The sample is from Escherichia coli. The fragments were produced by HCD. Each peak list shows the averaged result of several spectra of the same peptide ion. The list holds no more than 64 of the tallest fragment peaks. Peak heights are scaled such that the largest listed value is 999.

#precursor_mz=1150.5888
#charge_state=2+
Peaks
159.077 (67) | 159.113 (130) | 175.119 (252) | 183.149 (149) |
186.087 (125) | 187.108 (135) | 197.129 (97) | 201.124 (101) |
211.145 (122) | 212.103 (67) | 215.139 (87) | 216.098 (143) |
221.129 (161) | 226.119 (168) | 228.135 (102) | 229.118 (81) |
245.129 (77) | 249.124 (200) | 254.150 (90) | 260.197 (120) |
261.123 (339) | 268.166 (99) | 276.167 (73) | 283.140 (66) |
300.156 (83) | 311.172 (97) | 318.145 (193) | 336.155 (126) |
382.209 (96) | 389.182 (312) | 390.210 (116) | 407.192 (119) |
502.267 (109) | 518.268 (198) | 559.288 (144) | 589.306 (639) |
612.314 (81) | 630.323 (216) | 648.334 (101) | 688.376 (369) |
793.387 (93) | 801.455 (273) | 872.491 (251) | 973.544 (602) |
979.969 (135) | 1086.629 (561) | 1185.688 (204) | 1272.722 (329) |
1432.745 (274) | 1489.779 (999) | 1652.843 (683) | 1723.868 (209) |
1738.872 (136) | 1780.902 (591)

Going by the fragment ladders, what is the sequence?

The precursor has m/z 1150.5888 and charge 2+, which gives a neutral mass of 2299.163 Da.

The y ladder begins at 19.018 (water plus a proton) and is read from the C-terminus:
y1 175.119: +156.101 = R
y2 276.167: +101.048 = T
y3 390.210: +114.043 = N
y4 518.268: +128.058 = Q
y5 589.306: +71.038 = A
y6 688.376: +99.070 = V
y7 801.455: +113.079 = L/I
y8 872.491: +71.036 = A
y9 973.544: +101.053 = T
y10 1086.629: +113.085 = L/I
y11 1185.688: +99.059 = V
y12 1272.722: +87.034 = S
y? 1432.745: +160.023 = possibly C + G (order not shown)
y? 1489.779: +57.034 = G
y? 1652.843: +163.064 = Y
y? 1723.868: +71.025 = A
y? 1780.902: +57.034 = G
Going from the last y ion to the whole peptide (MH+): 519.27 = a gap, left open

b ladder, read from the N-terminal end, beginning with a proton (1.007):
b2 249.124: +248.117 = possibly F + T (order not shown)
b3 336.155: +87.031 = S
b4 407.192: +71.037 = A
b? 648.334: +241.142 = possibly L/I + Q (order not shown)

The complement of y 1780.902 lies 113.08 from b 407.192: L/I

Combined: [248.117]SALGAYG[160.023]SVLTALVAQNTR. These steps give only the mass of each gap. I and L are not distinguished.

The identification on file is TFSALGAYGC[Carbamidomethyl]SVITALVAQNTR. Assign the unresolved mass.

Gap 248.117 -> TF (248.116)
Gap 160.023 -> C[Carbamidomethyl] (160.031)
The whole peptide comes to 2299.163 Da, against 2299.163 measured.

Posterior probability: 99%
Peak assignments:
- 159.077: int. SA
- 159.113: int. SV-28
- 175.119: y1
- 187.108: int. SV
- 197.129: int. IT-18
- 215.139: int. IT
- 216.098: int. NT
- 221.129: a2
- 249.124: b2
- 276.167: y2
- 318.145: b3-18
- 336.155: b3
- 389.182: b4-18
- 390.210: y3
- 407.192: b4
- 502.267: b5-18
- 518.268: y4
- 559.288: b6-18
- 589.306: y5
- 630.323: b7-18
- 648.334: b7
- 688.376: y6
- 793.387: b8-18
- 801.455: y7
- 872.491: y8
- 973.544: y9
- 1086.629: y10
- 1185.688: y11
- 1272.722: y12
- 1432.745: y13
- 1489.779: y14
- 1652.843: y15
- 1723.868: y16
- 1780.902: y17